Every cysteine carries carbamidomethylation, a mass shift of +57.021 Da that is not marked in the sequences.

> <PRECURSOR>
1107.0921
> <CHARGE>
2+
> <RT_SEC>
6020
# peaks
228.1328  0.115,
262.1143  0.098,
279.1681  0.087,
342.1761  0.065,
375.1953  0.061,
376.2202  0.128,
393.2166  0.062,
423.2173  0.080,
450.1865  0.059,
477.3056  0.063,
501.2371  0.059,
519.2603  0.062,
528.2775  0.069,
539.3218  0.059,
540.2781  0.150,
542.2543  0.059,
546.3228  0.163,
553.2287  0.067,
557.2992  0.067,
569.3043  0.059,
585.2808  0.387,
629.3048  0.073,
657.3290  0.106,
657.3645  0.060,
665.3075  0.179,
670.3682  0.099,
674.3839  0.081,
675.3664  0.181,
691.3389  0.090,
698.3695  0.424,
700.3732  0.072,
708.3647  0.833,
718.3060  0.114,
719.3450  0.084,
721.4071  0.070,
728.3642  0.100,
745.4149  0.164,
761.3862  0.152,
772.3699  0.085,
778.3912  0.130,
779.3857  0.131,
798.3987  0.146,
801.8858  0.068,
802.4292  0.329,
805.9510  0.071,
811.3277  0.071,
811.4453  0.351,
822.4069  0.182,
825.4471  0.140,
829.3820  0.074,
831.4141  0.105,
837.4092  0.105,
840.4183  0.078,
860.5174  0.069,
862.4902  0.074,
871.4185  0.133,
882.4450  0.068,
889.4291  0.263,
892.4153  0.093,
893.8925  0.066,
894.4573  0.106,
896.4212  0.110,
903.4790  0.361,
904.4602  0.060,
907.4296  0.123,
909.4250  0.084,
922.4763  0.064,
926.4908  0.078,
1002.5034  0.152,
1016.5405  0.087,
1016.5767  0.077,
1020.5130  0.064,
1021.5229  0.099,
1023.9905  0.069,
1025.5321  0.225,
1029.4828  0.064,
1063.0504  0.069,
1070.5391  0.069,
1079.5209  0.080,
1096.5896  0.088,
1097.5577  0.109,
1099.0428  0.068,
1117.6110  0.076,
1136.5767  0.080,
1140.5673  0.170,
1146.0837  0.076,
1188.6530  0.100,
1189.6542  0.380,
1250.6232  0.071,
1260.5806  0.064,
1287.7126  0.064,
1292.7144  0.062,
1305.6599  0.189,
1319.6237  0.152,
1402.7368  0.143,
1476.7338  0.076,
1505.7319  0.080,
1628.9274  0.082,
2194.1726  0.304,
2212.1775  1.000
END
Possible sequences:
* DLGADIILDVATLTGAQGIATGK (confidence 99%)
Modifications: none
Elemental formula: C96H165N25O34
Calculated mass: 2212.1951 Da
Error: -11.5 ppm
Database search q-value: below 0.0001
Protein: Probable aminopeptidase NPEPL1 (NPEPL1, A0AAF6DME4)
Protein positions: 359-381
Species: Bos taurus
Neutral mass: 2212.170 Da
Residues the ladder does not order: D1-I6, G18-I19, A20-K23
Labelled peaks:
y(4): 376.2202
y(6) +GI: 546.3228
y(7) +Q: 674.3839
y(8) +A: 745.4149
y(9) +G: 802.4292
y(10) +T: 903.4790
y(11) +L: 1016.5767
y(12) +T: 1117.6110
y(13) +A: 1188.6530
y(14) +V: 1287.7126
y(15) +D: 1402.7368
y(17) +IL: 1628.9274
b(6): 585.2808
b(7) +I: 698.3695
b(8) +L: 811.4453
b(9) +D: 926.4908
b(10) +V: 1025.5321
b(11) +A: 1096.5896
y(7)-NH3: 657.3645
y(17)-H2O++: 805.9510
y(18)-H2O++: 862.4902
b(13)-H2O: 1292.7144
a(7): 670.3682

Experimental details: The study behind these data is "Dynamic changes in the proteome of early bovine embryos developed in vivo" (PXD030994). The sample is from Bos taurus. Conditions of this sample: strain: Holstein (donor dams); material: pooled embryos; setting: developed in vivo; time: blastocyst. The proteins underwent trypsin digestion. Instrument of acquisition: timsTOF Pro.